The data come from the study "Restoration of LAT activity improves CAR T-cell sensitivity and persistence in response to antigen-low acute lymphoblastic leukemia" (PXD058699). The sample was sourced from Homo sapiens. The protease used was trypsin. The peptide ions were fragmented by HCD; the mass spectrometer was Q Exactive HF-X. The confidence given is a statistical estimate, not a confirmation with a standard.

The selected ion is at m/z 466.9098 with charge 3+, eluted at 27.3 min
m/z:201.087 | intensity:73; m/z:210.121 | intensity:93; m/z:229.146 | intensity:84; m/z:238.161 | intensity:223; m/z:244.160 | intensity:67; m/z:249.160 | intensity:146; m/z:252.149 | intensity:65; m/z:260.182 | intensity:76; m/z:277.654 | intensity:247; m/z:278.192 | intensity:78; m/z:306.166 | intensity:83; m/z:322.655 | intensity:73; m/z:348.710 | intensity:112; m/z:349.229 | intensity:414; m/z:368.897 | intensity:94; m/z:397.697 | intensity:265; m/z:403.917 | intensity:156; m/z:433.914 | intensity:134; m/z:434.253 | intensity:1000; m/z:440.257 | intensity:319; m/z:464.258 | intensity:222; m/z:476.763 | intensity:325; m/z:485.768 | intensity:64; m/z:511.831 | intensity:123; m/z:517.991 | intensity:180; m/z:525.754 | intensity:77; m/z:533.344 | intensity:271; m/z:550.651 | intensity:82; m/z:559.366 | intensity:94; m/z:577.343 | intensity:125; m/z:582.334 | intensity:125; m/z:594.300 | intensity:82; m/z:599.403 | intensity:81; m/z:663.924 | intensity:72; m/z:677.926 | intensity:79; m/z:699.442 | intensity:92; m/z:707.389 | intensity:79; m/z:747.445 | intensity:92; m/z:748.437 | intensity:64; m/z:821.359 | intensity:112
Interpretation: R(+6)R(+6)C(cam)S(ph)GLLDAPR(+6)
Probability: 0.99
Calculated monoisotopic mass: 1397.7097 Da
Share of listed intensity explained: 44%
Backbone bonds with an ion: 5 of 10
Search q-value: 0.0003
Protein match: Microtubule-associated serine/threonine-protein kinase 2 (MAST2, Q6P0Q8)
Location: 928-938
Species: Homo sapiens
Measured neutral mass: 1397.708 Da
Residues whose order the peaks leave open: R1-S4, G5-L6, P10-R11
Peak identities:
260.182	y_2-H2O
277.654	b_4-H3PO4²⁺
278.192	y_2
306.166	b_5-H3PO4²⁺
349.229	y_3
434.253	p-H3PO4³⁺
464.258	y_4
476.763	b_8-H3PO4²⁺
525.754	b_8²⁺
577.343	y_5
747.445	y_7